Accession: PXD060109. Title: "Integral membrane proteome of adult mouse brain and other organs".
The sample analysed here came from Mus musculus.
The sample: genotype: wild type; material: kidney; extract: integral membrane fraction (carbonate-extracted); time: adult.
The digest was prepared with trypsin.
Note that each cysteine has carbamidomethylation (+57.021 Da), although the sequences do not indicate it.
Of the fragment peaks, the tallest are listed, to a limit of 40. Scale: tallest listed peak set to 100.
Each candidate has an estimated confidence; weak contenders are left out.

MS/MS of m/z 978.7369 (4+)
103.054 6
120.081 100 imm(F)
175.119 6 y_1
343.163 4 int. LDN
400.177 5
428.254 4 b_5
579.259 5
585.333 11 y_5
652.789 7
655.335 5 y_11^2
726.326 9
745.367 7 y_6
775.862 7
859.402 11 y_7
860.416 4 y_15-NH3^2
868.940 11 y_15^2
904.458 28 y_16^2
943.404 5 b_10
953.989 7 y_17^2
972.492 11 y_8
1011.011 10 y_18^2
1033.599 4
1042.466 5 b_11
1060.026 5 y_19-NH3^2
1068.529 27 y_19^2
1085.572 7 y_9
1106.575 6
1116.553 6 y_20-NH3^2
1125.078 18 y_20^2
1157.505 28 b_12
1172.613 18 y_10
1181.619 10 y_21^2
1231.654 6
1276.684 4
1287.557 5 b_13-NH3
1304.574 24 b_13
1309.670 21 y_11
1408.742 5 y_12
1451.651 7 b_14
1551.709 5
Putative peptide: TGVGINNGDDVDFFVLLDNVAAEQVHSLLNCPALER (confidence 0.99)
Molecular formula: C170H267N47O57S
Monoisotopic mass: 3910.9160 Da
Mass error: +0.6 ppm
Explained intensity: 87%
Bond coverage: 22 of 35
Protein match: Lysophosphatidic acid phosphatase type 6 (Acp6, Q8BP40)
Position in protein: 229-264
Order not fixed by the main ion series: T1-I5, N6-D10, A22-Q24, P32-E35